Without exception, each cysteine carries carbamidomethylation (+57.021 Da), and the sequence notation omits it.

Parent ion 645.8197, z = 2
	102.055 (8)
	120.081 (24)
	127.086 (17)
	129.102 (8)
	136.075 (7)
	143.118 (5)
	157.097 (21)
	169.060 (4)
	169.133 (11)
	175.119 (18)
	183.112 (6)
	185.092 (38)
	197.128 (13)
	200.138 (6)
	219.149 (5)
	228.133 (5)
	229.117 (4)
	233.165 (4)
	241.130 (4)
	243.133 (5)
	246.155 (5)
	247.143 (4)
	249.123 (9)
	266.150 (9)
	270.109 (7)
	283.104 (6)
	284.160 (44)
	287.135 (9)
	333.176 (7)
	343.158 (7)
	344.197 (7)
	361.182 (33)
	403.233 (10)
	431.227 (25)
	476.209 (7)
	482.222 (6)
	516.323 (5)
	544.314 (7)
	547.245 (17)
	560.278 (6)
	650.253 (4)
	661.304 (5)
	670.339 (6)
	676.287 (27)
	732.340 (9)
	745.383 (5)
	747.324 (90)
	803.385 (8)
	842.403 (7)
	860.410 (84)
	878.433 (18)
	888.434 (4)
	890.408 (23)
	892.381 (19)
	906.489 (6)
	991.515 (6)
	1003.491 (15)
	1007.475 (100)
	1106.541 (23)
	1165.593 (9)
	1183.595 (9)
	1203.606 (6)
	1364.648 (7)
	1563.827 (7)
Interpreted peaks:
ion	m/z
y1 +R	175.119
y3 +GE	361.182
y4 +D	476.209
y5 +A	547.245
y6 +E	676.287
y7 +A	747.324
y8 +L	860.410
y9 +F	1007.475
y10 +V	1106.541
y11 +P	1203.606
b2 +SP	185.092
b3 +V	284.160
b4 +F	431.227
b5 +L	544.314
y2-NH3	287.135
y8-H2O	842.403
b3-H2O	266.150
a2	157.097
a4	403.233
int PV-CO	169.133
int PV	197.128
int VF-CO	219.149
int VF	247.143
int PVF	344.197
E immonium	102.055
F immonium	120.081
Candidate peptides:
- SPVFLAEADGER	0.99
Mods: none
Chemical formula: C56H87N15O20
Precursor mass error: -0.3 ppm
Residues whose order the peaks leave open: G10-E11

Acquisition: The sample was sourced from Pseudomonas aeruginosa BWHPSA046. Sample details: strain: PAO1; material: total cell lysate; extract: streptavidin enrichment of desthiobiotin-clicked proteins. Digestion was done with trypsin. The measurements were made on Q Exactive Plus. Note that fragments of known charge are reported as if singly charged.